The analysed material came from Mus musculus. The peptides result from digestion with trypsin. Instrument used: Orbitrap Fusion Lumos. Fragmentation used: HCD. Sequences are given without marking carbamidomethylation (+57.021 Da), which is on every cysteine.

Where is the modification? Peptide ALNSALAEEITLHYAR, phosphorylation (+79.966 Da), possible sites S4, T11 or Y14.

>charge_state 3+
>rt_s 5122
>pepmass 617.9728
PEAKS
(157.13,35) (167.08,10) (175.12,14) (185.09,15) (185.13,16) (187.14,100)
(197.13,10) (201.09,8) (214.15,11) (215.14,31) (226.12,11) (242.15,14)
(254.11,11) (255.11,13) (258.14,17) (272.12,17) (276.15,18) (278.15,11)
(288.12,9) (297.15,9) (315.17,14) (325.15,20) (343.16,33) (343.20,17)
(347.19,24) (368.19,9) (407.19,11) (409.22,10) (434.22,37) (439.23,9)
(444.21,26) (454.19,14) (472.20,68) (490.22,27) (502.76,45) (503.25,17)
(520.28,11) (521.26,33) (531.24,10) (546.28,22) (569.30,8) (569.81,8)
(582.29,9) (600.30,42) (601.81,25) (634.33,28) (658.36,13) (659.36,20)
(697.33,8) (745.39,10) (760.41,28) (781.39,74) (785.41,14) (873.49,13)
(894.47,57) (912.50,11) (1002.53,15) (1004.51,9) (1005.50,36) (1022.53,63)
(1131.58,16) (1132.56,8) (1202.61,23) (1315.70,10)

For y10++ at 601.81, y6+ at 760.41 and y10+ at 1202.61, S4 gives a match and placement on T11 gives none. Fits S4, not Y14: y10++ at 601.81, y6+ at 760.41 and y10+ at 1202.61. S4 bears the modification, and the peptide is ALNS(+79.97)ALAEEITLHYAR.

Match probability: 0.99
Labelled peaks:
157.13	a2+
760.41	y6+
601.81	y10++
1202.61	y10+
546.28	y4+
659.36	y5+
185.13	b2+
1131.58	y9+
1002.53	y8+
175.12	y1+
785.41	y14-H3PO4++
658.36	y11++
873.49	y7+
409.22	y3+
1315.70	y11+
439.23	b5-H3PO4+
368.19	b4-H3PO4+